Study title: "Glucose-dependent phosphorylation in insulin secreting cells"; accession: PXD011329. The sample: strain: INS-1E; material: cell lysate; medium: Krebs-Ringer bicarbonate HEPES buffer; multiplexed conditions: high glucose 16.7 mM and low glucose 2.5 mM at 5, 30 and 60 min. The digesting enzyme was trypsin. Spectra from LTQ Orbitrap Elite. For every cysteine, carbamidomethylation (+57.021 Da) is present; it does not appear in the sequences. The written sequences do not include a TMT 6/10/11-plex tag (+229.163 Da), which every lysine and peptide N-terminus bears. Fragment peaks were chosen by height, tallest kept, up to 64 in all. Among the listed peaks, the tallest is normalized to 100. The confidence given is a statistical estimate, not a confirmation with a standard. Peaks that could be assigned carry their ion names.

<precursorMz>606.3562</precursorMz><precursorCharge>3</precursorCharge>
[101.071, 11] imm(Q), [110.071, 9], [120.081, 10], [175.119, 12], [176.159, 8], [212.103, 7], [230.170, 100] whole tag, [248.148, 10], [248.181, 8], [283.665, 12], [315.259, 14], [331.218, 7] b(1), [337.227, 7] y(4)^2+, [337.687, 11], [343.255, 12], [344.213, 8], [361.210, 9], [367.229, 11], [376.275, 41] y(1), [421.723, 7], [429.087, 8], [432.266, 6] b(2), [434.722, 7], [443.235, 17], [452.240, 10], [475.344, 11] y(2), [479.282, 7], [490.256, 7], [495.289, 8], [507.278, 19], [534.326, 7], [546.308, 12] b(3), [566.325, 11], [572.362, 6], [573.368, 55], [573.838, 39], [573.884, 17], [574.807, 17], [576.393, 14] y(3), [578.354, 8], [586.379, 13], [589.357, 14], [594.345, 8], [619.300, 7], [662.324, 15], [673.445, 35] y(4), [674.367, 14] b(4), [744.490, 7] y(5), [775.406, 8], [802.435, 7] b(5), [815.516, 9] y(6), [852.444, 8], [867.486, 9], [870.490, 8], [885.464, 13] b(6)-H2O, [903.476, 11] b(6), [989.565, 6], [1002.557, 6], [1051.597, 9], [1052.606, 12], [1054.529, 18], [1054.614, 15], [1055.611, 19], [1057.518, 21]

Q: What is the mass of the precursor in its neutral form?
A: It comes to 1816.047 Da, via (m/z − 1.00728) × 3.

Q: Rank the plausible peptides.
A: TTNQQTVAAPTVK
Match probability: 0.99

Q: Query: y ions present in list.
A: y1, y2, y3, y4, y5 and y6.

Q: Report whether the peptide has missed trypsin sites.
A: None present.

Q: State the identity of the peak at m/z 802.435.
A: The signal at m/z 802.435 is annotated b(5): the first 5 residues (TTNQQ), charge 1+.